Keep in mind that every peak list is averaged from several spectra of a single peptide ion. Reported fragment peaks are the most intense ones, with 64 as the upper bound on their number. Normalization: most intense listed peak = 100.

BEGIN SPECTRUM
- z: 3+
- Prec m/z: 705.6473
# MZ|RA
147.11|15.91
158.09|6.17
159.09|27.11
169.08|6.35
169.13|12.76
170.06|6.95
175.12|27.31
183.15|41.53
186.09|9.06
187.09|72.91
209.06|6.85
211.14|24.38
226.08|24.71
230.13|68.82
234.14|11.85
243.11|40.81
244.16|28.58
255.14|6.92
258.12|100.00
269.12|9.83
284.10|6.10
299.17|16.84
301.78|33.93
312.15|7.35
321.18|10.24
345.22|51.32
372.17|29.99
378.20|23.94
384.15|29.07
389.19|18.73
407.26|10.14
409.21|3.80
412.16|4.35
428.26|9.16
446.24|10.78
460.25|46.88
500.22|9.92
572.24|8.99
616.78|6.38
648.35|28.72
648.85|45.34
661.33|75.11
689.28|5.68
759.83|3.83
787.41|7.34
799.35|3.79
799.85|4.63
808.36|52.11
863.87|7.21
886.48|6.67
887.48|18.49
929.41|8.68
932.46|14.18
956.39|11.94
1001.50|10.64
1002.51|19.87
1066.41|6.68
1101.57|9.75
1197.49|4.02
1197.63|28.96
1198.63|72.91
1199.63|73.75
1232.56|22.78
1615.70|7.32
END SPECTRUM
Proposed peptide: AWNQPGNN(+0.98)GQDRDPWGSSK
How sure: fairly confident, 85%
Next best: AWNQPGN(+0.98)NGQDRDPWGSSK [doubtful, 10%]
Elemental formula: C89H127N29O32
Calculated monoisotopic mass: 2113.9202 Da
Protein: Modulator of FtsH protease HflK (hflK, P0ABC7)
Residues: 2-20
Organism: Escherichia coli
Residues whose order the peaks leave open: A1-W2, G6-N8, G9-D11, R12-D13, P14-W15
Labelled peaks (top candidate): y1 147.11 | imm. W 159.09 | a2 230.13 | y2 234.14 | b2 258.12 | int PGN 269.12 | y3 321.18 | b3 372.17 | y4 378.20 | int PGNN(+0.98) 384.15 | b4 500.22 | y11^2 616.78 | y6 661.33 | y14^2 759.83 | y15-H2O^2 799.35 | y15-NH3^2 799.85 | y15^2 808.36 | y16-NH3^2 863.87 | y17^2 929.41 | y8 932.46 | y11 1232.56 | y15 1615.70

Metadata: This one is from Escherichia coli. Note that fragmentation was by HCD.